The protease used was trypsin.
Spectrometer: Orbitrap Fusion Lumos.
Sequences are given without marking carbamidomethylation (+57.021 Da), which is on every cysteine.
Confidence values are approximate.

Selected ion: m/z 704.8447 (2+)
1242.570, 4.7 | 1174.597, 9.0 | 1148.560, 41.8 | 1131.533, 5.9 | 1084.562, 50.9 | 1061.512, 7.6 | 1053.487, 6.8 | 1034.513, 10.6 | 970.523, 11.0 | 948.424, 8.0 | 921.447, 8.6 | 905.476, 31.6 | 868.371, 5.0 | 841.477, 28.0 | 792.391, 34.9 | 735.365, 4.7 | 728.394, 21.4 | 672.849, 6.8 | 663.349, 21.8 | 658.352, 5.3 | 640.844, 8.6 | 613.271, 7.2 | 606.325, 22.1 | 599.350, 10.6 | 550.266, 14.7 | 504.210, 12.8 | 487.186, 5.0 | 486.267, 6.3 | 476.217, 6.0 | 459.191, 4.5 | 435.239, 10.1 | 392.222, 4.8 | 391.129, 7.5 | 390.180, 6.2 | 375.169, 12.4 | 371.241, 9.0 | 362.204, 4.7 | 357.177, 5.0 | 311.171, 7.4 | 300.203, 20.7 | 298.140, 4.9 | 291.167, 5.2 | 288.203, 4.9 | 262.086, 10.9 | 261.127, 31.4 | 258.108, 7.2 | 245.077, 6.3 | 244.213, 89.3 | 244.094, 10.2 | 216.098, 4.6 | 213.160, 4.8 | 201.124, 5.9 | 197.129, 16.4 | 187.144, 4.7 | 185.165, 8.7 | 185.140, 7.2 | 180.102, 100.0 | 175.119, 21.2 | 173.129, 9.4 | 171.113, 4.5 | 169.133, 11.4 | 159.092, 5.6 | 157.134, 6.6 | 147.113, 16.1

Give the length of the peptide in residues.
A total of 11 residues.

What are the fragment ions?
{"175.119": "y1 +R", "288.203": "y2 +L", "435.239": "y3 +M(+15.99)", "550.266": "y4 +D", "663.349": "y5 +I", "792.391": "y6 +E", "905.476": "y7 +L", "1034.513": "y8 +E", "1148.560": "y9 +N", "261.127": "b2 +LM(+15.99)", "375.169": "b3 +N", "504.210": "b4 +E", "371.241": "y3-CH4SO", "486.267": "y4-CH4SO", "599.350": "y5-CH4SO", "728.394": "y6-CH4SO", "841.477": "y7-CH4SO", "970.523": "y8-CH4SO", "1084.562": "y9-CH4SO", "1131.533": "y9-NH3", "197.129": "b2-CH4SO", "311.171": "b3-CH4SO", "487.186": "b4-NH3", "476.217": "a4", "672.849": "precursor-CH4SO²⁺", "357.177": "internal NEL", "391.129": "internal M(+15.99)NE"}

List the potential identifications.
LM(+15.99)NELEIDM(+15.99)LR
Match probability: 0.99

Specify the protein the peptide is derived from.
Coatomer subunit beta (EHI_027720, A0A8U0WPC9), residues 307 to 317.